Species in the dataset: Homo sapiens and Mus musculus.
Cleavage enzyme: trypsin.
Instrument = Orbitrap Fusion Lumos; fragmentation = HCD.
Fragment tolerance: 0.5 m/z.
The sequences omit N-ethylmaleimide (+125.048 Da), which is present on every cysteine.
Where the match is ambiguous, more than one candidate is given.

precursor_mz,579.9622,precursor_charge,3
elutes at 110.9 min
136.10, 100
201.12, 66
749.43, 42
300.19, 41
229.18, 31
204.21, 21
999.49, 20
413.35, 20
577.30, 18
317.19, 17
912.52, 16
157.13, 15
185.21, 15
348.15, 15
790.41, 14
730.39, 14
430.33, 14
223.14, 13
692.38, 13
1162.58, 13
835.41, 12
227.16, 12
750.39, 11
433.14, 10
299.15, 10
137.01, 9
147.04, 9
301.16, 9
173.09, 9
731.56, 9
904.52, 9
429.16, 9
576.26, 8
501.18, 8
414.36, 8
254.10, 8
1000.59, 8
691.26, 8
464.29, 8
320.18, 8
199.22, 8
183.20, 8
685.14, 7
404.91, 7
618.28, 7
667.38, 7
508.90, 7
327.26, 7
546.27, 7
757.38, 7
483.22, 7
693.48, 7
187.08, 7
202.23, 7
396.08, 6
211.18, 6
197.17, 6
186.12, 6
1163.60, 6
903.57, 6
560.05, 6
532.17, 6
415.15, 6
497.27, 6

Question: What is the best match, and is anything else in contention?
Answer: DLAIYYSYGDFLLGK
Confidence: 99%

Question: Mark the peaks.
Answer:
ion	m/z
immonium Y	136.10
y1	147.04
y2-NH3	187.08
a2	201.12
y2	204.21
b2-H2O	211.18
b2	229.18
y3-H2O	299.15
b3	300.19
y3	317.19
b7-H2O²⁺	404.91
b4	413.35
y4	430.33
b5	576.26
y5	577.30
y6	692.38
y6 M+1	693.48
y7	749.43
y7 M+1	750.39
y8	912.52
y9	999.49
y9 M+1	1000.59
y10	1162.58
y10 M+1	1163.60

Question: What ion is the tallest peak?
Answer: At m/z 136.10 the ion is immonium Y, which denotes the immonium ion of tyrosine.

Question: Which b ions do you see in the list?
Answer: b2, b3, b4 and b5.

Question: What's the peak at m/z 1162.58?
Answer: The signal at m/z 1162.58 corresponds to y10, namely the last 10 residues (YSYGDFLLGK), charge 1+.

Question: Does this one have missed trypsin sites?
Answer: Zero missed sites.